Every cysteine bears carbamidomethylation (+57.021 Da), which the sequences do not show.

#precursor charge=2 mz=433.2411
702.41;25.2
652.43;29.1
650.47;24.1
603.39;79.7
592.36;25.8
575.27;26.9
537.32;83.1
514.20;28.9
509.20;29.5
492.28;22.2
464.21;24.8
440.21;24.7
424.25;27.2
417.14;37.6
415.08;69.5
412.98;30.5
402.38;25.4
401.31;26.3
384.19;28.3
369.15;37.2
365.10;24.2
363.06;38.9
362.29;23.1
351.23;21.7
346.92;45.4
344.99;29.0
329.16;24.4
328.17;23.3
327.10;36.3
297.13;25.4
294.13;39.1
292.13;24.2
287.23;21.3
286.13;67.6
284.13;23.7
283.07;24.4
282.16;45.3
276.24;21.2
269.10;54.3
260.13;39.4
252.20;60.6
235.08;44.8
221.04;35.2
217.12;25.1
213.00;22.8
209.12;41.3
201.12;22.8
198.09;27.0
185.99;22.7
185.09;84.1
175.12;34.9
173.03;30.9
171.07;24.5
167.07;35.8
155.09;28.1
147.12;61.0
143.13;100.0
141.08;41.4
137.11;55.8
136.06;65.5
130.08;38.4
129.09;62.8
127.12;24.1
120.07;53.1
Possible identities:
1. QSLPASPR[Label:13C(6)15N(4)] 0.99
Mods: a heavy SILAC label on R8; Elemental formula: C30[13C]6H62N8[15N]4O12; Precursor error: -1.9 ppm; Cleavages seen: 6 of 7; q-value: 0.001; Order not fixed by the main ion series: Q1-S2
Assigned peaks: 185.09: y1 | 282.16: y2 | 369.15: y3 | 440.21: y4 | 537.32: y5 | 269.10: y5^2 | 650.47: y6 | 329.16: b3 | 167.07: y1-18 | 351.23: y3-18 | 198.09: b2-18 | 424.25: p-18^2

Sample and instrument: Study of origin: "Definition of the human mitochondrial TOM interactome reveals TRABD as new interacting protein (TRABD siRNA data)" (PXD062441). organism=Homo sapiens. Recorded for this sample: strain: HEK293 Flp-In T-REx; material: whole cell lysate; medium: SILAC DMEM high glucose with 10% dialyzed FBS; time: 72 h after siRNA transfection; silac mix: TRABD siRNA versus non-targeting siRNA. The proteins had been digested by trypsin. MS instrument: Orbitrap Ascend | fragmentation: HCD. Fragment masses are of low resolution, good to about 0.5 m/z.